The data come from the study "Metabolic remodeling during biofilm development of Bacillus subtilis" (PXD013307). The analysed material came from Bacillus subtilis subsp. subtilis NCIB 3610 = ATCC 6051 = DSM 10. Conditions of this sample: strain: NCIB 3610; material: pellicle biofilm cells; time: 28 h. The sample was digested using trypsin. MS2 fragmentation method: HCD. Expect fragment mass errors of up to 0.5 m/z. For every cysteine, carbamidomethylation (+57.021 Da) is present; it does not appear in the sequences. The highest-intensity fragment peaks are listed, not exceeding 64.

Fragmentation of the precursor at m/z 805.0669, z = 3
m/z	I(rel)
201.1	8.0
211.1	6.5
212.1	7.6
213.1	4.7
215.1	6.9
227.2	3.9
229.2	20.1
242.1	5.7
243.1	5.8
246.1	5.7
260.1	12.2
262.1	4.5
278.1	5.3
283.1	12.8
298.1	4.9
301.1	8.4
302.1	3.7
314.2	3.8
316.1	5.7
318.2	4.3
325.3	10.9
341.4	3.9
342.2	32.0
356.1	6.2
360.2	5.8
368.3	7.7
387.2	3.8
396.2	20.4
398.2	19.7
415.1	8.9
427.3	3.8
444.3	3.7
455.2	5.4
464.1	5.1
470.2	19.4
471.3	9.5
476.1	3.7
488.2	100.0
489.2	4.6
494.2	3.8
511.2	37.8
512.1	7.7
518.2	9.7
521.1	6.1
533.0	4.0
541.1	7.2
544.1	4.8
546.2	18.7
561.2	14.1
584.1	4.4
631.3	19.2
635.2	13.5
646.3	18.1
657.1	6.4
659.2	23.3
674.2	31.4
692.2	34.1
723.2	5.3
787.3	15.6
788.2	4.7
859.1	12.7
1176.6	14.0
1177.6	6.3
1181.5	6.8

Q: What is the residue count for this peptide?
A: It has 21 residues.

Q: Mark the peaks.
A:
b3: 342.2
b12-H2O 2+: 659.2
b2: 229.2
y10: 1176.6
y15 2+: 859.1
y2-H2O: 260.1
a2: 201.1
b2-H2O: 211.1
y10 isotope: 1177.6
b4: 455.2
y2: 278.1
a3: 314.2

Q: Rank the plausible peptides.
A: IDIIELPDEKAPENLSDQDMK
Probability: 0.99
Alternatives: none found